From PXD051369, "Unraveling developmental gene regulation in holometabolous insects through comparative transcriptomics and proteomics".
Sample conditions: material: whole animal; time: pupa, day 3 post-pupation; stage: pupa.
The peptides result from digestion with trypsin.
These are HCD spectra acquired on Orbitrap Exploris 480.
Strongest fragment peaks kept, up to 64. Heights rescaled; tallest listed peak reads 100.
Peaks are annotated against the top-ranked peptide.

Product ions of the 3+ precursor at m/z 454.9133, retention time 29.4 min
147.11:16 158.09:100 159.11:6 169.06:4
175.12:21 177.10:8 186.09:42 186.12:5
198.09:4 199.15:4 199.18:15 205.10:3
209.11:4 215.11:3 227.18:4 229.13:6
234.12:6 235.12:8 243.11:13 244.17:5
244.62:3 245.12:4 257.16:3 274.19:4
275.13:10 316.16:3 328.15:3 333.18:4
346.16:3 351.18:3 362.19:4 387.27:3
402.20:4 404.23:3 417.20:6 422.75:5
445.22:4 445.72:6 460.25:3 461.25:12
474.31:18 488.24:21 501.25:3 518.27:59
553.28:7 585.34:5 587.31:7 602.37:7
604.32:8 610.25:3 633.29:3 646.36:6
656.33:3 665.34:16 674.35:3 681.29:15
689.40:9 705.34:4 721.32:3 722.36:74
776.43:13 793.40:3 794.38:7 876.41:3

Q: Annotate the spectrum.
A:
158.09 y1-NH3
175.12 y1
209.11 b4²⁺
244.62 b5²⁺
257.16 y2-NH3
274.19 y2
275.13 b2
328.15 b3-H2O
346.16 b3
351.18 internal-HAAA
387.27 y3
417.20 b4
445.22 b9²⁺
460.25 a5
474.31 y4
488.24 b5
585.34 y5-NH3
587.31 b6
602.37 y5
656.33 b7-H2O
689.40 y6
776.43 y7

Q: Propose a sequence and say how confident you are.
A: HHAAAVSSQSIVR
Confidence: 0.99
Runners-up: -

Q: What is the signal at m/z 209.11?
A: Peak m/z 209.11 -> b4²⁺: the first 4 residues (HHAA), charge 2+.

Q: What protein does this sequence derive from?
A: Cuticle protein (692375, O77057), residues 23 to 35 (other genes whose proteins hold it: 1).

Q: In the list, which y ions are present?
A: y1, y2, y3, y4, y5, y6 and y7.